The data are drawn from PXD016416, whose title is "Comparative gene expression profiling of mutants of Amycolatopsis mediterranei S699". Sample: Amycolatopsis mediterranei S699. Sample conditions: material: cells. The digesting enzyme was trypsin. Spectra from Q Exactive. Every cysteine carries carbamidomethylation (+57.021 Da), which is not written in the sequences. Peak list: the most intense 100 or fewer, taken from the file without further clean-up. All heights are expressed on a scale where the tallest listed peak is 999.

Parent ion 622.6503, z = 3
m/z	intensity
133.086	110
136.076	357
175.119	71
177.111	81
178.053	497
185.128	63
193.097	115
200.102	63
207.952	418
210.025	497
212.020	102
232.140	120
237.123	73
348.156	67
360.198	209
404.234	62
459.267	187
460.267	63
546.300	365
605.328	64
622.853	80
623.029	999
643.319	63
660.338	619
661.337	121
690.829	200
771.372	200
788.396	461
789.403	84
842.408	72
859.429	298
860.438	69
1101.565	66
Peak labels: y1 +R 175.119; y2 +G 232.140; y3 +Q 360.198; y4 +V 459.267; y5 +S 546.300; y6 +N 660.338; y7 +Q 788.396; y8 +A 859.429; y10 +EL 1101.565; y6-NH3 643.319; y7-NH3 771.372; y8-NH3 842.408; b3-H2O 348.156; a2 237.123; int(AL) 185.128; int(AQ) 200.102; imm(Y) 136.076; y4 isotope 460.267; y6 isotope 661.337; y7 isotope 789.403; y8 isotope 860.438
Possible identities:
1. YTTALGSAELAQNSVQGR	confident, 99%
Modified residues: none
Elemental formula: C78H128N24O29
Calculated mass: 1864.9279 Da
Error: +0.6 ppm
Matched intensity: 53%
Protein match: Phage shock protein A (RAM_32210, A0A9R0P280)
Protein positions: 197-214
Observed mass: 1864.929 Da